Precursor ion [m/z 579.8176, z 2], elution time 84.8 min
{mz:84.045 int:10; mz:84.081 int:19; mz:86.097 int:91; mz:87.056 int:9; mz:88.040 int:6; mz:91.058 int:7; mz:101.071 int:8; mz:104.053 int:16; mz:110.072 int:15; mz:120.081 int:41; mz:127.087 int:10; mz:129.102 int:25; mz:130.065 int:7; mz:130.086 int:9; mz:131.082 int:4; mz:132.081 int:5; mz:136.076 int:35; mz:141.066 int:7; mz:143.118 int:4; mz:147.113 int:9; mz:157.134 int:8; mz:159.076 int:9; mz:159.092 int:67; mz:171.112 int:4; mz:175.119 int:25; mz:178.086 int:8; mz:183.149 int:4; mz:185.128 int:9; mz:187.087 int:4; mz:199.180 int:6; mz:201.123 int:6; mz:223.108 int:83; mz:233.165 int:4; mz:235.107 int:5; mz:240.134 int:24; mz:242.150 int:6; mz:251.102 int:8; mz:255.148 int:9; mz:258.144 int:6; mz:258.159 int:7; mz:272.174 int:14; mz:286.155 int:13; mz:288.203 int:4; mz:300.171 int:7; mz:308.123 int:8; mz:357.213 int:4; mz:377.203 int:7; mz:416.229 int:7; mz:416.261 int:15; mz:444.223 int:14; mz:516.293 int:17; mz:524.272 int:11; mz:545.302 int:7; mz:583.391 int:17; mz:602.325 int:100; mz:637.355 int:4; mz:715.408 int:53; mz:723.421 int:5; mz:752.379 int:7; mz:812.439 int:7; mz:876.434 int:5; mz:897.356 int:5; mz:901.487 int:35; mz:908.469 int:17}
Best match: ASVWLGELQR, 0.99
Mods: none
Chemical formula: C52H83N15O15
Theoretical neutral mass: 1157.6193 Da
Error: +1.2 ppm
Ions assigned: y_5 at 602.325; L/I immonium at 86.097; W immonium at 159.092; y_6 at 715.408; y_7 at 901.487; y_1 at 175.119; b_3-H2O at 240.134; y_3 at 416.261; b_4 at 444.223; internal-WL-CO at 272.174; internal-VW at 286.155; E-H2O immonium at 84.045; b_2 at 159.076; Q immonium at 101.071; internal-WL at 300.171; y_4 at 545.302; internal-VW-CO at 258.159; b_2-H2O at 141.066; a_4 at 416.229; b_3 at 258.144; internal-LQ at 242.150; internal-LG-CO at 143.118; internal-LG at 171.112; a_2 at 131.082

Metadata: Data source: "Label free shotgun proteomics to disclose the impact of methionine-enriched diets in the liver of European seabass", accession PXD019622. Taxonomy: Dicentrarchus labrax. Experimental condition: material: liver; time: 85 days of feeding. Enzymatic digestion was performed using trypsin. Mass spectrometer used: Q Exactive.